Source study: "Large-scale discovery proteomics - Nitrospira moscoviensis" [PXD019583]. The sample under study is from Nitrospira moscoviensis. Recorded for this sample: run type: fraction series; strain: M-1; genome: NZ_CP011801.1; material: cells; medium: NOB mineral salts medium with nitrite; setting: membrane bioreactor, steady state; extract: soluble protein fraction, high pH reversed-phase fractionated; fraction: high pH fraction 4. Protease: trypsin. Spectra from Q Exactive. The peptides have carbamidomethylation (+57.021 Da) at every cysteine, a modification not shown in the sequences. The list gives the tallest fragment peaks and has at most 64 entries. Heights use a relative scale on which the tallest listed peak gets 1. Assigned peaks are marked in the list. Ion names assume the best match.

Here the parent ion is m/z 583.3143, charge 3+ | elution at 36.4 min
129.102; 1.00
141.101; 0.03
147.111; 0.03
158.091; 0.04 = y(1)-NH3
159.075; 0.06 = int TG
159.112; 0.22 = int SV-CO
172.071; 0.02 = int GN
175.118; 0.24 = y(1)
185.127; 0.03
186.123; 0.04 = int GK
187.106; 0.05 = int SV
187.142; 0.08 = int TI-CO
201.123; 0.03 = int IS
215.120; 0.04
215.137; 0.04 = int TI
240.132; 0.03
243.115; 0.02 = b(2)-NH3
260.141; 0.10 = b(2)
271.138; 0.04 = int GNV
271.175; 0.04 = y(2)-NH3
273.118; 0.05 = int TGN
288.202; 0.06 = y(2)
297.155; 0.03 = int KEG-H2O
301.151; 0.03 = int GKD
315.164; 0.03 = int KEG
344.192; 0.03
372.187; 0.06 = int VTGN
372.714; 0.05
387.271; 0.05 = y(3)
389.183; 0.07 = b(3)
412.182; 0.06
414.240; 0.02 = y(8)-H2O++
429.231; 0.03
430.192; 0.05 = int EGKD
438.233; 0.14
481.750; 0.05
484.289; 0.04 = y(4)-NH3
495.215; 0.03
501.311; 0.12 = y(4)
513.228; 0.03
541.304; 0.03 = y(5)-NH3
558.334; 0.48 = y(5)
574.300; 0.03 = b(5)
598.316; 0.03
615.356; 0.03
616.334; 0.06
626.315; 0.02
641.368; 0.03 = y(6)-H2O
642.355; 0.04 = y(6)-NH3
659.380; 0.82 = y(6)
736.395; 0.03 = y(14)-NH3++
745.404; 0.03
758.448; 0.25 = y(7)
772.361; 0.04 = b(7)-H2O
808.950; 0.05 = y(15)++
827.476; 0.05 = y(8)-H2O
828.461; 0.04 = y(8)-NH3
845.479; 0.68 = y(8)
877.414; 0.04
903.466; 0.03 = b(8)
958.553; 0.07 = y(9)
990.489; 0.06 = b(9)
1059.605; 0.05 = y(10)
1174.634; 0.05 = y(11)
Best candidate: MKEGKDTISVTGNVLR - 99%
Elemental formula: C73H130N22O25S; Calculated monoisotopic mass: 1746.9298 Da; Precursor mass error: -5.0 ppm; Protein's organism: Nitrospira moscoviensis; Measured neutral mass: 1746.921 Da; Residues whose order the peaks leave open: G4-K5